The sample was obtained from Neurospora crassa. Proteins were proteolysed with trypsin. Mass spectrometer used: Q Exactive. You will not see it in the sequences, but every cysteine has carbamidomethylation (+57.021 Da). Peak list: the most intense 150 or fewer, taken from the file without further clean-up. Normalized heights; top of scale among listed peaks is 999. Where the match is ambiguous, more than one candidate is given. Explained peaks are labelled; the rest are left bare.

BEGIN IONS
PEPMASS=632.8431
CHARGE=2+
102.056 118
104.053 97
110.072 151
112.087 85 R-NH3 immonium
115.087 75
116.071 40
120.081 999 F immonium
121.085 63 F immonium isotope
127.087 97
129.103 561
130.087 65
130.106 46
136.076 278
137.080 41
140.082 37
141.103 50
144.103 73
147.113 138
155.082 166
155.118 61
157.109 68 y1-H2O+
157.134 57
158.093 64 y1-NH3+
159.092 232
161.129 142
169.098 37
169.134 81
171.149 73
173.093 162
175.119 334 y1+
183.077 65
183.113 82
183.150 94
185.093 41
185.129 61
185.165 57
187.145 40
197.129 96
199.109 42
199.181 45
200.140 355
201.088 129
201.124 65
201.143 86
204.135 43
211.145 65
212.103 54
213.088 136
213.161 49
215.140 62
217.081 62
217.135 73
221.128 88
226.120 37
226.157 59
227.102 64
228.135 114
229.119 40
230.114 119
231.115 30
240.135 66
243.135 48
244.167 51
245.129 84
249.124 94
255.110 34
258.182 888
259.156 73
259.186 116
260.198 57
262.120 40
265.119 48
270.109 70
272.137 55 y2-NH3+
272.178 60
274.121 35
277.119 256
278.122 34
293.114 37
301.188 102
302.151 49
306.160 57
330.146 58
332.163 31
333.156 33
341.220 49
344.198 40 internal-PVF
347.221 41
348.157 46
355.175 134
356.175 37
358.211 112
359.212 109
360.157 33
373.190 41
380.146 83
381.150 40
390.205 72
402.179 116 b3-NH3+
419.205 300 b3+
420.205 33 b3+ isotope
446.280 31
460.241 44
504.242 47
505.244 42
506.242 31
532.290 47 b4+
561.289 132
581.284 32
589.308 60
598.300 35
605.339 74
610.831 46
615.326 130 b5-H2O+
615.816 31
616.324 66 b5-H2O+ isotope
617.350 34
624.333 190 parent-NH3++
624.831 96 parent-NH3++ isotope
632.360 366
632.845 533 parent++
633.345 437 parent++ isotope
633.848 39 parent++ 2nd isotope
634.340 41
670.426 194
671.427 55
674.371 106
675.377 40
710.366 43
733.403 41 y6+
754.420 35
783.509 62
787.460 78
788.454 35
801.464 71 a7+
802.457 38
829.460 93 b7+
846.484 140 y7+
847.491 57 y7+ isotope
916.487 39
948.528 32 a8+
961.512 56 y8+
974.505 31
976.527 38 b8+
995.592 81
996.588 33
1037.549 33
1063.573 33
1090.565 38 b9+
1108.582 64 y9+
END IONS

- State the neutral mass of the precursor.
  First m/z − 1.00728, then × 2: 1263.672 Da.

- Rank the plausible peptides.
  RFDLTPVFNR [99%]

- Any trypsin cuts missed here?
  1 left uncut: after R1.

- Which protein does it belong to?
  Glycylpeptide N-tetradecanoyltransferase (gtt-1, Q7S3C8), residues 402 to 411.